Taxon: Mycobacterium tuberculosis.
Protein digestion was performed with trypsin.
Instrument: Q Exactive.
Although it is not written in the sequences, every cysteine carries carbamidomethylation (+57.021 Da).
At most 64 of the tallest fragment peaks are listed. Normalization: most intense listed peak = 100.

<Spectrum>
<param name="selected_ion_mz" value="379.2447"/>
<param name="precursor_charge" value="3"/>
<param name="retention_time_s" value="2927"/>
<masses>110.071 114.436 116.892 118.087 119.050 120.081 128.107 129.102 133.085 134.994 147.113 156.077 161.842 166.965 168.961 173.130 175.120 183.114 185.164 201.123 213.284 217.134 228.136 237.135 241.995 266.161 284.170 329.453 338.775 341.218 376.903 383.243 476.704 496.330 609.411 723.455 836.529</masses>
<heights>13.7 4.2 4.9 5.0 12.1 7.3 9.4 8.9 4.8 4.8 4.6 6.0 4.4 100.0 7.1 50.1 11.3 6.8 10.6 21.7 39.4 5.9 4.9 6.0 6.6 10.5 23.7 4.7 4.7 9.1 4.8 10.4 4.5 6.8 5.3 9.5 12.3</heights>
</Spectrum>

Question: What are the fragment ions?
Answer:
| m/z | ion |
|---|---|
| 147.11 | y1 +K |
| 284.17 | y2 +H |
| 383.24 | y3 +V |
| 496.33 | y4 +L |
| 609.41 | y5 +L |
| 723.46 | y6 +N |
| 836.53 | y7 +L |
| 201.12 | b2 +VT |
| 129.10 | y1-H2O |
| 266.16 | y2-H2O |
| 183.11 | b2-H2O |
| 173.13 | a2 |
| 341.22 | int LNL |
| 110.07 | immonium H |

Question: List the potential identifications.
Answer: {"VTVLNLLVHK": 0.99}

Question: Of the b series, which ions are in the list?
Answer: b2.

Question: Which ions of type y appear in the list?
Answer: y1, y2, y3, y4, y5, y6 and y7.

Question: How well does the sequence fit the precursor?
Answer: Against the calculated m/z of 379.2448, the error is -0.2 ppm.

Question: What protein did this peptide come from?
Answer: Large ribosomal subunit protein uL3 (rplC, P9WH87), residues 175 to 184.